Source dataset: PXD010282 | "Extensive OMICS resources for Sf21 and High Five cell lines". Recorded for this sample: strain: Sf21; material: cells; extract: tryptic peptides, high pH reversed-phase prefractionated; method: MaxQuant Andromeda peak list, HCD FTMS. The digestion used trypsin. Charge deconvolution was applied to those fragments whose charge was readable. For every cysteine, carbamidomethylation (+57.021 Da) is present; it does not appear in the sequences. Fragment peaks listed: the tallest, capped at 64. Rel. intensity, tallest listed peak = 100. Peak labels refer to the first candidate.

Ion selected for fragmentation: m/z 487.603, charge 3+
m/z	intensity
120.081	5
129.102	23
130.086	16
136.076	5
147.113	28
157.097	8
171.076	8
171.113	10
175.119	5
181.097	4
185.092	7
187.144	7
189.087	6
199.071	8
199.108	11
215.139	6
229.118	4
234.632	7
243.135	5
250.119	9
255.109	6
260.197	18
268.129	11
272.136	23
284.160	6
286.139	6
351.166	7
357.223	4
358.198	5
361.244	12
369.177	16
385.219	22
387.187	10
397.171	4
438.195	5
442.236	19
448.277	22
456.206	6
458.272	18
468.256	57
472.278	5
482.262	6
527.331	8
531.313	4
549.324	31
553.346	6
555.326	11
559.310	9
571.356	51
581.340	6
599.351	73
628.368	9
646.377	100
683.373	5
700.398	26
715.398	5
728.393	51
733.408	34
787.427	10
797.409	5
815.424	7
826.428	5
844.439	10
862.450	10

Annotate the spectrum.
147.113 y1; 260.197 y2; 361.244 y3; 448.277 y4; 549.324 y5; 646.377 y6; 733.408 y7; 862.450 y8; 272.136 b2; 385.219 b3; 599.351 b5; 728.393 b6; 815.424 b7; 129.102 y1-H2O; 130.086 y1-NH3; 531.313 y5-H2O; 628.368 y6-H2O; 715.398 y7-H2O; 844.439 y8-H2O; 255.109 b2-NH3; 468.256 b4-H2O; 234.632 b4-H2O²⁺; 581.340 b5-H2O; 797.409 b7-H2O; 357.223 a3; 571.356 a5; 700.398 a6; 787.427 a7; 157.097 SP-CO internal; 171.076 TS-H2O internal; 171.113 PT-CO internal; 181.097 PT-H2O internal; 185.092 SP internal; 187.144 LT-CO internal; 189.087 TS internal; 199.108 PT internal; 215.139 LT internal; 229.118 DL internal; 243.135 LE internal; 268.129 SPT-H2O internal; 286.139 SPT internal; 387.187 PTST internal

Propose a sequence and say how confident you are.
RDLTLESPTSTLK 99%

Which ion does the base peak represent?
The peak at m/z 646.377 belongs to y6, i.e. the last 6 residues (PTSTLK), charge 1+.

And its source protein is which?
FAS-associated factor 1 isoform X1 (LOC118265774, A0A9R0DPV7, Spodoptera frugiperda), residues 618 to 630; it is shared, with other genes numbering 1.

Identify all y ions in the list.
y1, y2, y3, y4, y5, y6, y7 and y8.

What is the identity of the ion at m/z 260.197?
The peak at m/z 260.197 is assigned to y2, which represents the last 2 residues (LK), charge 1+.